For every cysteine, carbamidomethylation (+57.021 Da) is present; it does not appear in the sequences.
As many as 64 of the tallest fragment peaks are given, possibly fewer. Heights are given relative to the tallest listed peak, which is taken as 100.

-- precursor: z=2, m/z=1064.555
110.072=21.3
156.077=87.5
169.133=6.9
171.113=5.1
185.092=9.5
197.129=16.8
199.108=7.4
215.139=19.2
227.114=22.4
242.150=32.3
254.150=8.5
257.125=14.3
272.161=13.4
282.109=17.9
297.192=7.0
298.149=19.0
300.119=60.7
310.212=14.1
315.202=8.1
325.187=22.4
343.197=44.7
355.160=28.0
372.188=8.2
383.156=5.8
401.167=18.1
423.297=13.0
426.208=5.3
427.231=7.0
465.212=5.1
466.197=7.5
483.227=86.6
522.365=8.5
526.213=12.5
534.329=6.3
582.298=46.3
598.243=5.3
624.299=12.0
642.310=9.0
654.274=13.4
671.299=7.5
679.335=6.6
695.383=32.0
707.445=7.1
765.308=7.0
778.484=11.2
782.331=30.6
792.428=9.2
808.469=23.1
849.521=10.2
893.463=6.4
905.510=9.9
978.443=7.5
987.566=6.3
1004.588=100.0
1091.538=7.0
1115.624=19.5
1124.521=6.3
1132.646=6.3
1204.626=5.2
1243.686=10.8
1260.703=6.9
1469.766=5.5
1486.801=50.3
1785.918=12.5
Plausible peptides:
#1 AGLTPSDPEQQPVLIVGQAAH (99%)
Modifications: none
Chemical formula: C93H150N26O31
Monoisotopic mass: 2127.0960 Da
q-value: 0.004
Protein: Probable aminopeptidase NPEPL1 isoform X1 (LOC118277556, A0A9R0DR62)
Protein positions: 36-56
Specificity: one end was not made by the enzyme
Order not fixed by the main ion series: A1-L3, P5-D7, P8-E9, P12-V13
Peak labels: imm H 110.072; y1 156.077; int(PV-CO) 169.133; int(GL) 171.113; int(PS) 185.092; int(PV) 197.129; int(TP) 199.108; int(LT) 215.139; y2 227.114; b3 242.150; int(GLT-H2O) 254.150; int(QQ) 257.125; int(GLT) 272.161; int(PSD-H2O) 282.109; y3 298.149; int(PSD) 300.119; int(PVL) 310.212; a4 315.202; b4-H2O 325.187; b4 343.197; int(PEQ) 355.160; int(TPSD) 401.167; int(PVLI) 423.297; y4 426.208; y5 483.227; int(PVLIV) 522.365; int(PSDPE) 526.213; y6 582.298; b7-H2O 624.299; b7 642.310; int(PSDPEQ) 654.274; int(PEQQPV) 679.335; y7 695.383; y8 808.469; y17++ 893.463; b10-H2O 978.443; y10-NH3 987.566; y10 1004.588; y11-NH3 1115.624; b11 1124.521; y11 1132.646; y12-NH3 1243.686; y12 1260.703; y14-NH3 1469.766; y14 1486.801; y17 1785.918

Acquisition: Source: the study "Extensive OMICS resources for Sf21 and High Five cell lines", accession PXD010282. Organisms in this study: Spodoptera frugiperda and Trichoplusia ni. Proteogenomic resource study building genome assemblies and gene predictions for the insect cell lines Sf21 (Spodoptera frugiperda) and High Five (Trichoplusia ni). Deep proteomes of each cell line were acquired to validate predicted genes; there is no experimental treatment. Experimental condition: strain: Sf21; material: cells; extract: tryptic peptides, high pH reversed-phase prefractionated; method: MaxQuant Andromeda peak list, HCD FTMS. The enzyme used for digestion was trypsin. Peaks come from MaxQuant's processed lists, in which most multiply charged fragments are given as 1+.